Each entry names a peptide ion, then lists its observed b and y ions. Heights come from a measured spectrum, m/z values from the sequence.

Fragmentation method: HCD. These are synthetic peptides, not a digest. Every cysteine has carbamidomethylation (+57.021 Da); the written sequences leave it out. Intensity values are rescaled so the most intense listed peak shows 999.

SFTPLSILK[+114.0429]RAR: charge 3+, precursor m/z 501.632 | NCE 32
708.428|30[y11²⁺] 634.893|639[y10²⁺] 584.370|999[y9²⁺] 535.843|180[y8²⁺] 479.301|160[y7²⁺]
435.785|20[y6²⁺] 336.155|50[b3] 246.156|10[y2] 235.108|170[b2] 175.119|20[y1]

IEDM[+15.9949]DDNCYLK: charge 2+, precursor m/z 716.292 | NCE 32
1318.493|305[y10] 1189.450|841[y9] 1074.423|305[y8] 1009.324|42[b8] 927.388|999[y7]
812.361|568[y6] 735.250|32[b6] 697.334|662[y5] 659.750|21[y10²⁺] 620.223|32[b5]
595.229|74[y9²⁺] 583.291|389[y4] 537.715|105[y8²⁺] 505.196|21[b4] 423.260|368[y3]
358.161|431[b3] 260.197|568[y2] 243.134|988[b2] 147.113|810[y1]

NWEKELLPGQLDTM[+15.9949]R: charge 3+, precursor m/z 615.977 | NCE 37
933.446|799[y8] 913.478|289[b7] 836.393|999[y7] 800.394|888[b6] 779.372|355[y6]
773.401|666[y13²⁺] 687.310|799[b5] 651.313|910[y5] 558.267|155[b4] 538.229|888[y4]
467.227|888[y8²⁺] 430.172|511[b3] 423.202|666[y3] 326.160|22[y5²⁺] 322.154|44[y2]
301.130|710[b2] 212.105|22[y3²⁺] 175.119|333[y1]

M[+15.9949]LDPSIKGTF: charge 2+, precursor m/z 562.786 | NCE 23
977.530|36[y9] 959.487|96[b9] 864.446|457[y8] 858.439|36[b8] 801.417|12[b7]
749.419|999[y7] 673.323|60[b6] 652.366|36[y6] 565.334|24[y5] 560.238|12[b5]
480.247|144[b9²⁺] 452.250|120[y4] 432.727|24[y8²⁺] 429.723|12[b8²⁺] 376.154|638[b3]
375.213|60[y7²⁺] 324.155|24[y3] 267.134|36[y2] 261.127|614[b2] 166.086|156[y1]

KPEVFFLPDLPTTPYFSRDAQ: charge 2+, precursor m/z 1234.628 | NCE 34
1720.854|30[y15] 1607.770|290[y14] 1510.717|40[y13] 1395.690|480[y12] 1282.606|400[y11]
1186.651|90[b10] 1185.553|30[y10] 1161.594|30[b20²⁺] 1126.075|30[b19²⁺] 1084.506|50[y9]
1073.567|120[b9] 983.458|290[y8] 861.487|999[b7] 748.403|470[b6] 723.342|40[y6]
601.334|290[b5] 576.274|90[y5] 454.266|400[b4] 355.198|250[b3] 226.155|240[b2]
147.076|50[y1]

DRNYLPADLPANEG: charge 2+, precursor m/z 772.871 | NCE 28
1340.659|50[b12] 1226.616|140[b11] 1058.526|999[b9] 996.500|20[y10] 945.442|779[b8]
883.416|260[y9] 830.416|80[b7] 759.378|30[b6] 735.355|140[b13²⁺] 670.833|20[b12²⁺]
662.326|869[b5] 613.812|10[b11²⁺] 600.299|90[y6] 578.293|30[b10²⁺] 549.242|90[b4]
529.767|50[b9²⁺] 487.215|899[y5] 473.225|50[b8²⁺] 390.162|20[y4] 386.178|20[b3]
319.125|120[y3] 272.135|10[b2] 205.082|30[y2]

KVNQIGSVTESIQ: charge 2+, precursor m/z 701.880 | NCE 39
1143.600|40[b11] 1056.568|20[b10] 927.526|40[b9] 826.478|130[b8] 727.410|130[b7]
640.378|50[b6] 583.356|130[b5] 470.272|50[b4] 464.267|40[b9²⁺] 342.214|30[b3]
260.160|130[y2] 228.171|20[b2] 147.076|999[y1]

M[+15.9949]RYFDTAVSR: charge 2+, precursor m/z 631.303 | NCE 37
958.463|799[y8] 901.387|150[b7] 830.350|40[b6] 795.400|500[y7] 729.302|100[b5]
648.331|320[y6] 557.786|250[y9²⁺] 533.304|999[y5] 432.257|140[y4] 415.679|40[b6²⁺]
361.219|60[y3] 304.144|30[b2] 262.151|120[y2] 175.119|719[y1]

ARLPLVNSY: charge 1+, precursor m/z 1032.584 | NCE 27
851.510|260[b8] 805.445|480[y7] 764.478|310[b7] 692.361|999[y6] 551.366|170[b5]
341.230|619[b3] 228.146|250[b2]

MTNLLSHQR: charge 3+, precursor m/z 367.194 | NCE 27
867.480|30[y7] 753.437|340[y6] 640.353|799[y5] 527.268|999[y4] 484.767|330[y8²⁺]
440.236|260[y3] 434.243|180[y7²⁺] 377.222|170[y6²⁺] 347.138|20[b3] 320.680|110[y5²⁺]
303.178|170[y2] 264.138|120[y4²⁺] 233.095|70[b2] 220.622|60[y3²⁺] 175.119|250[y1]

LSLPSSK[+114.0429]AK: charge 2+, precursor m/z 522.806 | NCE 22
931.521|60[y8] 844.489|80[y7] 731.405|999[y6] 634.352|70[y5] 466.264|120[y8²⁺]
449.753|70[b8²⁺] 422.748|340[y7²⁺] 366.206|290[y6²⁺] 314.207|50[b3] 201.123|180[b2]
147.113|90[y1]